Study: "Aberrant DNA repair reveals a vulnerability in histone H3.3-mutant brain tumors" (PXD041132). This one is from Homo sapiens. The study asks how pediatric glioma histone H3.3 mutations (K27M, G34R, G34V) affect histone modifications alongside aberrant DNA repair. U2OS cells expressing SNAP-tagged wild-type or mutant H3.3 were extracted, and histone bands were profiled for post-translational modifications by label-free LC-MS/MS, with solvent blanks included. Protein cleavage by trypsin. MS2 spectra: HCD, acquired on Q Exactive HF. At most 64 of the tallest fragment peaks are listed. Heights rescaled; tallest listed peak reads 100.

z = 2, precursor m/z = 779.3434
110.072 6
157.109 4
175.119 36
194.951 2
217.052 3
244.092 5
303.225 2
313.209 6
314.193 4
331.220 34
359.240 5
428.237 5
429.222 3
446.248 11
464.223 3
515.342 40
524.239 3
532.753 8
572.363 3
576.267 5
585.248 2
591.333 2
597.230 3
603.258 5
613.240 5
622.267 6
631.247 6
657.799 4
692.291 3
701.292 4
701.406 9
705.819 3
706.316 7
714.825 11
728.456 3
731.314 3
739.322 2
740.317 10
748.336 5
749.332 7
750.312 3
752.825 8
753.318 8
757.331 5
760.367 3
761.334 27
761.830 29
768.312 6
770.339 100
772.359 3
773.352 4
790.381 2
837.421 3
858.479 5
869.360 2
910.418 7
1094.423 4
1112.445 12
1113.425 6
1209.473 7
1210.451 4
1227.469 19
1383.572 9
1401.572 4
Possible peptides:
- ENYSHHTQDDRR (0.99)
Modified residues: none
Molecular formula: C62H92N24O24
Monoisotopic mass: 1556.6716 Da
Share of listed intensity explained: 64%
Protein match: TATA-binding protein-associated factor 2N (TAF15, Q92804)
Location: 154-165
Observed mass: 1556.672 Da
Residues whose order the peaks leave open: Q8-D9
Matched peaks: [(175.119, "y1"), (331.220, "y2"), (446.248, "y3"), (790.381, "y6"), (464.223, "y7²⁺"), (532.753, "y8²⁺"), (576.267, "y9²⁺"), (657.799, "y10²⁺"), (714.825, "y11²⁺"), (244.092, "b2"), (631.247, "b5"), (768.312, "b6"), (869.360, "b7"), (1112.445, "b9"), (1227.469, "b10"), (1383.572, "b11"), (692.291, "b11²⁺"), (157.109, "y1-H2O"), (313.209, "y2-H2O"), (314.193, "y2-NH3"), (428.237, "y3-H2O"), (429.222, "y3-NH3"), (772.359, "y6-H2O"), (773.352, "y6-NH3"), (910.418, "y7-NH3"), (524.239, "y8-NH3²⁺"), (705.819, "y11-H2O²⁺"), (706.316, "y11-NH3²⁺"), (613.240, "b5-H2O"), (1094.423, "b9-H2O"), (1209.473, "b10-H2O"), (1210.451, "b10-NH3"), (603.258, "a5"), (740.317, "a6"), (770.339, "p-H2O²⁺"), (110.072, "Imm-H")]